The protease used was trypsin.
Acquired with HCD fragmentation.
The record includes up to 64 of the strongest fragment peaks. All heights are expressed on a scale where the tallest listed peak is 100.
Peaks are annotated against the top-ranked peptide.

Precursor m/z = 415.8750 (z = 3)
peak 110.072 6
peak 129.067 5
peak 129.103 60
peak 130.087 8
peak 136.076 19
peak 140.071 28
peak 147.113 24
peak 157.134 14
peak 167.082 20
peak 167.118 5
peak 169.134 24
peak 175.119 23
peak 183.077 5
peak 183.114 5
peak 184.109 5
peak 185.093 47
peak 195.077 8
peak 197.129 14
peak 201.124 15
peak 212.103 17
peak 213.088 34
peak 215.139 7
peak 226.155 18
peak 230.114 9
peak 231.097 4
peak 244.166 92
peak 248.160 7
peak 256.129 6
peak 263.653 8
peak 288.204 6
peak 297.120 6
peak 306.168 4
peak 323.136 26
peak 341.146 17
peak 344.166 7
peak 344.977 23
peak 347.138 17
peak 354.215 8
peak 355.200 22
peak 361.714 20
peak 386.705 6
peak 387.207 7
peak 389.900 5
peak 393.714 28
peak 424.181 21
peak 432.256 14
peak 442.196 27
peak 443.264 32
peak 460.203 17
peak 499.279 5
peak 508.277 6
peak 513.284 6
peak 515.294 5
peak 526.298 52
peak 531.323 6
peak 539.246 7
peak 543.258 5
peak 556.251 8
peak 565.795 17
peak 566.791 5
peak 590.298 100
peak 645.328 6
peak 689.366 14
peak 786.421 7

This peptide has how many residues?
Peptide length = 11 residues.

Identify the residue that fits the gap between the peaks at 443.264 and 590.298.
gap=147.034; residue=methionine (M) with oxidation; residue mass=147.035

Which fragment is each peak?
y(1): 147.113
y(2): 244.166
y(4): 443.264
y(5): 590.298
y(6): 689.366
y(7): 786.421
y(7)²⁺: 393.714
b(2): 231.097
b(4): 460.203
y(1)-H2O: 129.103
y(1)-NH3: 130.087
y(2)-H2O: 226.155
y(3)-H2O: 354.215
y(3)-NH3: 355.200
y(5)-CH4SO: 526.298
y(7)-CH4SO²⁺: 361.714
b(2)-H2O: 213.088
b(3)-H2O: 341.146
b(4)-H2O: 442.196
b(5)-H2O: 539.246
internal-PVM[Oxidation]: 344.166
internal-M[Oxidation]AQ: 347.138
internal-PVM[Oxidation]AQ: 543.258

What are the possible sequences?
- ETQTPVM[Oxidation]AQPK, probability 0.90

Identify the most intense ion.
The ion observed at m/z 590.298 is y(5). It represents the last 5 residues (MAQPK), charge 1+.

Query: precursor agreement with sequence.
The error is -3.1 ppm relative to the theoretical m/z of 415.8763.

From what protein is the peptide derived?
Cytoplasmic dynein 1 intermediate chain 2 (DYNC1I2, Q13409), residues 159 to 169.

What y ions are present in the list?
y1, y2, y4, y5, y6 and y7.